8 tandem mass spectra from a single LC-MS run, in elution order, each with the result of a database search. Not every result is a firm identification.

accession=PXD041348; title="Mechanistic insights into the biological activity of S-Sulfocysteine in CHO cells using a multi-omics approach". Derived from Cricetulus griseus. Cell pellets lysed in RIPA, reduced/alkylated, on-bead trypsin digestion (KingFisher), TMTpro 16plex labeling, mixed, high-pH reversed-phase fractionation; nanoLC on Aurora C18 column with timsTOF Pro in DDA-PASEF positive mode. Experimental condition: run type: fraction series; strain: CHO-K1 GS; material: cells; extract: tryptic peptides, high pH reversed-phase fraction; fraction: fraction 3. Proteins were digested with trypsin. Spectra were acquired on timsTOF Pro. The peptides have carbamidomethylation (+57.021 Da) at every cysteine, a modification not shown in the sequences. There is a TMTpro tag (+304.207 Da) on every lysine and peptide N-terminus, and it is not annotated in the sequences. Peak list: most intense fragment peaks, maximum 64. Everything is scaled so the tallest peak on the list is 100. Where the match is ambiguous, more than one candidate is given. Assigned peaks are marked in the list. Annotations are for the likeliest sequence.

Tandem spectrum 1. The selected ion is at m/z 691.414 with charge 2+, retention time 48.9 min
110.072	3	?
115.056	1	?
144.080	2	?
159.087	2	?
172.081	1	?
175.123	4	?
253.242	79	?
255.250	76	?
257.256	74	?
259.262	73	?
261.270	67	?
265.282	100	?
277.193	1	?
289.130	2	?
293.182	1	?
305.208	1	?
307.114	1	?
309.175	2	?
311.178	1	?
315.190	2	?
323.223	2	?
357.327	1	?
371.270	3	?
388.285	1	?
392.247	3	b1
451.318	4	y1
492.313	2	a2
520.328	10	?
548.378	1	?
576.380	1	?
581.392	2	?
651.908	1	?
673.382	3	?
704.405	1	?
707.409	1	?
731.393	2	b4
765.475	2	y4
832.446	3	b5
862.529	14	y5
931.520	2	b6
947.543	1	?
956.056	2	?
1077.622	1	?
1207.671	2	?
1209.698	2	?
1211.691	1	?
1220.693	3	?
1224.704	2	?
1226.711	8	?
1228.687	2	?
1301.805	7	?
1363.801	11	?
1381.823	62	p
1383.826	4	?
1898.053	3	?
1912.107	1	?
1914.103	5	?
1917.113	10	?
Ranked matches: {"SQPNTVK": "70%", "NTPTNVK": "15%"}
The evidence is split between these peptides.
Observed mass: 1380.813 Da

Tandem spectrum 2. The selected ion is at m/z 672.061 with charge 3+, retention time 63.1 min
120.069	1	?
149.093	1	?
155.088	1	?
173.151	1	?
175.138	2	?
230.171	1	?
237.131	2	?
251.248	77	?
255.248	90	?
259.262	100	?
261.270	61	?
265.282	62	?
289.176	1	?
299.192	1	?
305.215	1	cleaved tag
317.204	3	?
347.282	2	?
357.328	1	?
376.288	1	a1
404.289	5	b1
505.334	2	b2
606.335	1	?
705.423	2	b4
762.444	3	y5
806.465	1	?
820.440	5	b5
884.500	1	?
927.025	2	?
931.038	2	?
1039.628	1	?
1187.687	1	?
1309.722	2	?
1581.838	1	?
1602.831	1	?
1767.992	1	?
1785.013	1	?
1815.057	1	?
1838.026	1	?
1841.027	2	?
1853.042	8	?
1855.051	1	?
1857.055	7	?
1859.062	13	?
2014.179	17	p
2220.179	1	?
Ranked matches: {"VTAEDKGT[Dehydrated]GNK": "40%"}
Observed mass: 2013.161 Da

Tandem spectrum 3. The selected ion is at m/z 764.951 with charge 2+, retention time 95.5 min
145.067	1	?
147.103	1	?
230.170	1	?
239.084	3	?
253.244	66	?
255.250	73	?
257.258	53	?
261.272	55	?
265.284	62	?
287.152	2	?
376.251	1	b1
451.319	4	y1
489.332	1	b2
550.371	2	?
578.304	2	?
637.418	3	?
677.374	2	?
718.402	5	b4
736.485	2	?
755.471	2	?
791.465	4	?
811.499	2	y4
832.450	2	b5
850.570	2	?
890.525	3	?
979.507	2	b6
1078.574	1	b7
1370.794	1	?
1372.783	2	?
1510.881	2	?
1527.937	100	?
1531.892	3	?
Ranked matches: {"ALNDNFVK": "80%"}
Observed mass: 1527.887 Da

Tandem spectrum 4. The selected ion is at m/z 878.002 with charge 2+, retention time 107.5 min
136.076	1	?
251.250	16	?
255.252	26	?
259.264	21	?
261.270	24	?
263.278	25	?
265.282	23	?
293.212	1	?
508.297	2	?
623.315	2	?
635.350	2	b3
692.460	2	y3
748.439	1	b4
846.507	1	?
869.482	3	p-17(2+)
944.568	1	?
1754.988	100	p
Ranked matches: {"CLGLAEDIQK": "75%"}
Observed mass: 1753.989 Da

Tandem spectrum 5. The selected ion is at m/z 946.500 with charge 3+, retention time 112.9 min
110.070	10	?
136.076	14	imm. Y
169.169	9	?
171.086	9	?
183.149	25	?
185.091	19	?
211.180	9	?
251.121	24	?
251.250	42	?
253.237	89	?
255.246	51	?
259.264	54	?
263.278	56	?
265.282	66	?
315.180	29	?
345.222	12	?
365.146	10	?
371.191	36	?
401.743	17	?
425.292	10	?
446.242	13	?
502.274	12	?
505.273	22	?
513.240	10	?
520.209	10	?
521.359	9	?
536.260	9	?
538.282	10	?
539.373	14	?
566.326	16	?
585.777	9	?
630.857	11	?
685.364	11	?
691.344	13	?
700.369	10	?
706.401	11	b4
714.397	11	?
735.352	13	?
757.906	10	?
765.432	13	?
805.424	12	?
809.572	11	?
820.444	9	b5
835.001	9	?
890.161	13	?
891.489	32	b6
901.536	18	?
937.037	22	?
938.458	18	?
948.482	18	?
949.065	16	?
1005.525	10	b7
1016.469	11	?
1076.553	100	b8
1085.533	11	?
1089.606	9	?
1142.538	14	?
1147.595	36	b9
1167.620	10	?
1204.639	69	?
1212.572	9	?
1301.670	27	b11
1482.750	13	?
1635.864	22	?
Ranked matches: {"VTNSNANAAGPLIVAGYNVSGSVRSD": "75%"}
Observed mass: 2836.478 Da

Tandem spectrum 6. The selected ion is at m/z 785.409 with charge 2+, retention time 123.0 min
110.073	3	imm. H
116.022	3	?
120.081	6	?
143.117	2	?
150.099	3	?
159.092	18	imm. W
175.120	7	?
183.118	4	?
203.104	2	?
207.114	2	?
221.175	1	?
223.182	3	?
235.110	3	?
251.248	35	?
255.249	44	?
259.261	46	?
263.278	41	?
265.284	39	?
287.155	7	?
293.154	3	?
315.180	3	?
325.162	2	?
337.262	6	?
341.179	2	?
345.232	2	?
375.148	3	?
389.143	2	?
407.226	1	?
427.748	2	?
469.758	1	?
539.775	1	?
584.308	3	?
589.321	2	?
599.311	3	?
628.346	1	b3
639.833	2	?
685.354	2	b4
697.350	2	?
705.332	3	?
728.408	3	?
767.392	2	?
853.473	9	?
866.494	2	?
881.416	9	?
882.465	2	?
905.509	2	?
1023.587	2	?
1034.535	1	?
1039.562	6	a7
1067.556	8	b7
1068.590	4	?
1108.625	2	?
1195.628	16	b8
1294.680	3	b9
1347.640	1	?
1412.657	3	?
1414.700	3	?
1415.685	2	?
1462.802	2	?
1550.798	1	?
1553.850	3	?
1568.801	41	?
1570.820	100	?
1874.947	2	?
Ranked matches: {"GHEGPVWQVAW": "30%"}
Observed mass: 1568.803 Da

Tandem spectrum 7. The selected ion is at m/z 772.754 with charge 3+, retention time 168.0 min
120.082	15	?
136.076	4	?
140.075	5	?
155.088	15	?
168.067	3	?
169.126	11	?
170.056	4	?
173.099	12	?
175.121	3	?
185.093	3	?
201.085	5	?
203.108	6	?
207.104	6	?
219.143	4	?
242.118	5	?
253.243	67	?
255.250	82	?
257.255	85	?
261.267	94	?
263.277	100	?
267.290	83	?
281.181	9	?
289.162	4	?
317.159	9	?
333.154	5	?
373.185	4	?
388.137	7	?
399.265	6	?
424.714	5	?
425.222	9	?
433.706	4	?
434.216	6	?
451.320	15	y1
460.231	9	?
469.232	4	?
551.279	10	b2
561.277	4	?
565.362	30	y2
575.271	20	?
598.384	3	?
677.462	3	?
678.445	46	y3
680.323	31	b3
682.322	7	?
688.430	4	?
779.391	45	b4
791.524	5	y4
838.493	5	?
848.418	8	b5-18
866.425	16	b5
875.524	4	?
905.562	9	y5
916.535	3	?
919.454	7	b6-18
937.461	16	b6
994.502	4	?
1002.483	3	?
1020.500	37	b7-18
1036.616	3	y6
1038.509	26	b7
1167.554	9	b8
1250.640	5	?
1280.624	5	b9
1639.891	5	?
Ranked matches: {"DMEVSATELMNILNK": "99%"}
Explained intensity: 29%; Observed mass: 2315.240 Da

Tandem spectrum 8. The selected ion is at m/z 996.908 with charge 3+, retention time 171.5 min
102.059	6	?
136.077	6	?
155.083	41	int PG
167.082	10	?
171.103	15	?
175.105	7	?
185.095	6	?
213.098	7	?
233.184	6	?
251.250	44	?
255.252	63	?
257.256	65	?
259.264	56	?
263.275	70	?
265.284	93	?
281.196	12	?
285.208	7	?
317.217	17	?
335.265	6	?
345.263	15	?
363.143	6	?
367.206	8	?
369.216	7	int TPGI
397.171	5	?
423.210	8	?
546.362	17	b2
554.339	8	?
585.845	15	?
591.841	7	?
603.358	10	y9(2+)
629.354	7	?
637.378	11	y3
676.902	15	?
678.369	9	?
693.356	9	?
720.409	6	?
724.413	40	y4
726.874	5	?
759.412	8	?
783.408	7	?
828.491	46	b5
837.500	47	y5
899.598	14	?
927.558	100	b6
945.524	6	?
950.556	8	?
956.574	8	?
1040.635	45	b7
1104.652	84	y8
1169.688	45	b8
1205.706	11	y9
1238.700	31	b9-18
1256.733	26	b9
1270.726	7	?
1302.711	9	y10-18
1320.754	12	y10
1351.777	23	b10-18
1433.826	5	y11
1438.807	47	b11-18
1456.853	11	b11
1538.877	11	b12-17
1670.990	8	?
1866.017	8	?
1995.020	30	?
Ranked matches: {"QLPNAVLESISVIDTPGILSGEK": "99%"}
Explained intensity: 48%; Observed mass: 2987.702 Da